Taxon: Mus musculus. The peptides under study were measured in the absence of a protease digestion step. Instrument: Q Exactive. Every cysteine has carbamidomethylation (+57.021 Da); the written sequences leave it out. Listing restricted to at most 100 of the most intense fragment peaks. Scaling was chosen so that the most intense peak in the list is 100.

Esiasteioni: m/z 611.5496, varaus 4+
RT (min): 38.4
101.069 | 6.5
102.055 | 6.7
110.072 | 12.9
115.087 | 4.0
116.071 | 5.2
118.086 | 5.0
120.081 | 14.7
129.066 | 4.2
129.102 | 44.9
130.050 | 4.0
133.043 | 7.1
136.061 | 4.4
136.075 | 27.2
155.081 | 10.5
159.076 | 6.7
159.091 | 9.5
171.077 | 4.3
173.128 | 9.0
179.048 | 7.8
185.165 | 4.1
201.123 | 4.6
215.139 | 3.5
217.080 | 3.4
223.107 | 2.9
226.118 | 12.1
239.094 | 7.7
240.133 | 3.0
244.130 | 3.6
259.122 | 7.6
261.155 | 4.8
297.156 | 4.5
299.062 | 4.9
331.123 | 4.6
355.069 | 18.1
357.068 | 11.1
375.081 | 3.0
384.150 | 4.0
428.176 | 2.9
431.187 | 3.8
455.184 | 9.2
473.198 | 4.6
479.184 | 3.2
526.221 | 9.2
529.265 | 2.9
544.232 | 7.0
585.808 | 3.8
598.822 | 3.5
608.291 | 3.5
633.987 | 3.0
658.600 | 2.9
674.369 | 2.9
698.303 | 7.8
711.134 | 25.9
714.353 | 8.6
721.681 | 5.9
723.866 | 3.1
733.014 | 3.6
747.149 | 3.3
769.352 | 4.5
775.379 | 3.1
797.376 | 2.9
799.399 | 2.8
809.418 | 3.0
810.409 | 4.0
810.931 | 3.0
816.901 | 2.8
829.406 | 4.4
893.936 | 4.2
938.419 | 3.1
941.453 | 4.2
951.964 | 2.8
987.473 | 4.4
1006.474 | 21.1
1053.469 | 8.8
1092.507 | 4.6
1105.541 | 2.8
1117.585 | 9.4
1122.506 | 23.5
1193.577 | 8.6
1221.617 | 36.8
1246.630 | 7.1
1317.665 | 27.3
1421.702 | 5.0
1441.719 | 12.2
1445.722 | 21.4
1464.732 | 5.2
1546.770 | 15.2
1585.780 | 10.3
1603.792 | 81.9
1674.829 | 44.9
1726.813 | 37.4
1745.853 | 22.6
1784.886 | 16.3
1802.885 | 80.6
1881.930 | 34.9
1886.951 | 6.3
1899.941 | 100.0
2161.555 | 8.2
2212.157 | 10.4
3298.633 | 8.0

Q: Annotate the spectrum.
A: 1117.585 = y8 | 1246.630 = y9 +E | 1317.665 = y10 +A | 1445.722 = y11 +Q | 1546.770 = y12 +T | 1603.792 = y13 +G | 1674.829 = y14 +A | 1745.853 = y15 +A | 1802.885 = y16 +G | 1899.941 = y17 +P | 633.987 = y17^3+ | 159.076 = b2 +TG | 331.123 = b4 +GD | 473.198 = b6 +AA | 544.232 = b7 +A | 698.303 = b9 +PG | 769.352 = b10 +A | 987.473 = y7-17 | 714.353 = y11-18^2+ | 1585.780 = y13-18 | 829.406 = y14-17^2+ | 1784.886 = y16-18 | 1881.930 = y17-18 | 1105.541 = y21-18^2+ | 384.150 = b5-18 | 455.184 = b6-18 | 526.221 = b7-18 | 129.066 = internal-GA | 155.081 = internal-PG | 226.118 = internal-APG | 240.133 = internal-AAP | 297.156 = internal-AAPG | 101.069 = Q immonium | 102.055 = E immonium | 110.072 = H immonium | 120.081 = F immonium | 136.075 = Y immonium

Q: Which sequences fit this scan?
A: TGGDAAAPGAAGTQAELPHRRFEY - secure